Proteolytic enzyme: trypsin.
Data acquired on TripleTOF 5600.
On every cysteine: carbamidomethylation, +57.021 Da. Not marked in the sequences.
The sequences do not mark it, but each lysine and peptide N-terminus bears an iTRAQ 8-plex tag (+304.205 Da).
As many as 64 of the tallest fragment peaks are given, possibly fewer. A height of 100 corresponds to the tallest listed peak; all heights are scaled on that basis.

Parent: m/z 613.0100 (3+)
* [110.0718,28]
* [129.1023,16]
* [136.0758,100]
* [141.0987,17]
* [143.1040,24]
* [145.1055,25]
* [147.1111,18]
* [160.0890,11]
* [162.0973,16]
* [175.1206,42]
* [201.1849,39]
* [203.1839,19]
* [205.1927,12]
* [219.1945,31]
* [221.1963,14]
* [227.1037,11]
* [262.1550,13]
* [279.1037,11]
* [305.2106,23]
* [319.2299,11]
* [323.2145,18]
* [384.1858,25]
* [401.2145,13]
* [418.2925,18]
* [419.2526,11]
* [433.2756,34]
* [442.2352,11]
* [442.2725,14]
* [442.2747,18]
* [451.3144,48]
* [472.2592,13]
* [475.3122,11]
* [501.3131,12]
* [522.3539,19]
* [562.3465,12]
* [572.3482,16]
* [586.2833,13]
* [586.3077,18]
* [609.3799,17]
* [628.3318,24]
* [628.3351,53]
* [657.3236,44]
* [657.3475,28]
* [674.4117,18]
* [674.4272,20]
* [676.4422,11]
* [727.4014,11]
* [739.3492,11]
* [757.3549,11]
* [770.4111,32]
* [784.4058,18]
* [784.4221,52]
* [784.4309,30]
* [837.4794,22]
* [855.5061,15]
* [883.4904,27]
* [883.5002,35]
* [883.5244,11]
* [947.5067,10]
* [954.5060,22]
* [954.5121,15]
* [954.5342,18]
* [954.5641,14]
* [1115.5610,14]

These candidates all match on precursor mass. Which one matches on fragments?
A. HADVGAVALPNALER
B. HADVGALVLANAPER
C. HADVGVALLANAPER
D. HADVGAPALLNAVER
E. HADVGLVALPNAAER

C, peptide HADVGVALLANAPER.

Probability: 0.99
Peak identities:
m/z 628.3351: b3+
m/z 784.4221: b5+
m/z 657.3236: y6+
m/z 175.1206: y1+
m/z 883.5002: y8+
m/z 770.4111: y7+
m/z 110.0718: immonium H
m/z 883.4904: b6+
m/z 384.1858: y3-NH3+
m/z 305.2106: tag ion
m/z 954.5342: b7+
m/z 442.2725: b1+
m/z 401.2145: y3+
m/z 472.2592: y4+
m/z 586.2833: y5+
m/z 727.4014: b4+